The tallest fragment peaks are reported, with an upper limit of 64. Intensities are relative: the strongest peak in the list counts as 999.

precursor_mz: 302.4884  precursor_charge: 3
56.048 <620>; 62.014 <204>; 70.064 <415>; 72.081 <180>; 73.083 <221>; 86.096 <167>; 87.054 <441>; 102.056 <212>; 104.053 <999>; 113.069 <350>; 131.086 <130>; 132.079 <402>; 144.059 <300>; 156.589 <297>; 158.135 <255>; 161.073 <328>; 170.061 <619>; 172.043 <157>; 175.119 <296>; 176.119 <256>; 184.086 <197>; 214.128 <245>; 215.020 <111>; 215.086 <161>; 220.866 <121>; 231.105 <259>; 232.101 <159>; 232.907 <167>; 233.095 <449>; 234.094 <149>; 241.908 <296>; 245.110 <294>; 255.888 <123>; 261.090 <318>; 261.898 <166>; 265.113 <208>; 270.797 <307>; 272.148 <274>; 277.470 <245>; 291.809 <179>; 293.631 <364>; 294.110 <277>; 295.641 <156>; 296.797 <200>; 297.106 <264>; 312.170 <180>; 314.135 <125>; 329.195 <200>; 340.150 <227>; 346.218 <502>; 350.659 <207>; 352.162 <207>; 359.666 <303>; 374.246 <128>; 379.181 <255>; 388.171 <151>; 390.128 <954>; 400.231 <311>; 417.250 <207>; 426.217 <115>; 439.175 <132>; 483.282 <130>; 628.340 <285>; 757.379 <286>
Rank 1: MEEVAK[Carbamyl]R, probability 90%
Modified residues: carbamylation on K6; Molecular formula: C36H64N12O13S; Theoretical neutral mass: 904.4437 Da; Matched intensity: 30%; Order not fixed by the main ion series: M1-E2
What each peak is:
* 72.081 = V immonium
* 102.056 = E immonium
* 104.053 = M immonium
* 175.119 = y1
* 233.095 = a2
* 261.090 = b2
* 329.195 = y2-NH3
* 346.218 = y2
* 390.128 = b3
* 400.231 = y3-NH3
* 417.250 = y3
* 628.340 = y5-NH3
* 757.379 = y6-NH3

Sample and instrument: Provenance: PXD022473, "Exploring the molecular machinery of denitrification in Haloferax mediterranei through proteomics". This sample is of Haloferax mediterranei ATCC 33500 origin. Recorded for this sample: strain: R-4 (ATCC 33500); material: membrane fraction (detergent micelles); genotype: wild type; treatment: anaerobic with 50 mM nitrate (denitrifying); time: 6 days anaerobic incubation; medium: 20% salt water with 0.5% yeast extract; extract: Triton X-100 solubilised membrane proteins; method: reversed-phase peptide LC, positive ESI QTOF, Auto MS/MS. Proteins were cut into peptides with trypsin. Fragmentation: CID.